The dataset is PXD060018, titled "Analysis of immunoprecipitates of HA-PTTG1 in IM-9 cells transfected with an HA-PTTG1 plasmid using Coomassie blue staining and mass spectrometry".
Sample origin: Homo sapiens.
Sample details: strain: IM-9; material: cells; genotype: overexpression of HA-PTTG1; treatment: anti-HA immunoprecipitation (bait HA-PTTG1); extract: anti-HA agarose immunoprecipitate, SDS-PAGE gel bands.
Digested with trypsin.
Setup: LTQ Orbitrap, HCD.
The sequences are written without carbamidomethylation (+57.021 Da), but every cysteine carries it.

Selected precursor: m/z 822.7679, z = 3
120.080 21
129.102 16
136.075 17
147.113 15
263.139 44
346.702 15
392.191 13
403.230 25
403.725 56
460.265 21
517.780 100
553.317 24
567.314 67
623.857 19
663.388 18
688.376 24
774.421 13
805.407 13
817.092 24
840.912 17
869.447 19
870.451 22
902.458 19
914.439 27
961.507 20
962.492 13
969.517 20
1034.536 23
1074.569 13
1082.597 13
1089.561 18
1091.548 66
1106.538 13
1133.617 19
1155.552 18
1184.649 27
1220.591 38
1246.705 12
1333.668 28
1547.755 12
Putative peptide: VRLGEHNIDVLEGNEQFINAAK (90%)
Mods: none
Molecular formula: C107H172N32O35
Error: +6.3 ppm
Share of listed intensity explained: 67%
Backbone bonds with an ion: 11 of 21
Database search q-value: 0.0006
Protein match: Trypsin (P00761)
Location: 56-77
Neutral mass: 2465.282 Da
What each peak is: b2-17^2 120.080, y1-18 129.102, y1 147.113, b6^2 346.702, y4 403.230, b7^2 403.725, b8^2 460.265, b9^2 517.780, b10^2 567.314, b11^2 623.857, y6 663.388, b12^2 688.376, y7-17 774.421, p-17^3 817.092, b16^2 902.458, b9 1034.536, b19^2 1089.561, y10 1091.548, b10 1133.617, y11 1220.591, b11 1246.705, y12 1333.668, y14 1547.755